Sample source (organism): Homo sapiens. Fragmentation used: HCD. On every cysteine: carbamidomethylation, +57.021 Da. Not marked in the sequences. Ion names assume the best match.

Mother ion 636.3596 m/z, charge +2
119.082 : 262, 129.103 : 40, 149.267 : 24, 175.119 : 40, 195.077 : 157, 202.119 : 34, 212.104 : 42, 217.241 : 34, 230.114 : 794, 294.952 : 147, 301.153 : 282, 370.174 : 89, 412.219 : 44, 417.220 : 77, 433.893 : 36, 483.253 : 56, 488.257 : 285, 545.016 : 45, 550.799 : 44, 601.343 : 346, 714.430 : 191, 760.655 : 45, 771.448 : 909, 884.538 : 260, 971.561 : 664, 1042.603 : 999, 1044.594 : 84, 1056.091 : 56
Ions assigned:
- y1+, 175.119
- a2+, 202.119
- b2-H2O+, 212.104
- b2+, 230.114
- b3+, 301.153
- b4-H2O+, 370.174
- y3+, 417.220
- b5-H2O+, 483.253
- y4+, 488.257
- y5+, 601.343
- y6+, 714.430
- y7+, 771.448
- y8+, 884.538
- y9+, 971.561
- y10+, 1042.603
Proposed peptide: TQASLGLLANQR (very high)
Modifications: none
Monoisotopic mass: 1270.6993 Da
Precursor error: +4.2 ppm
Matched intensity: 83%
Bonds covered: 9 of 11
From protein: Syndetin (VPS50, Q96JG6)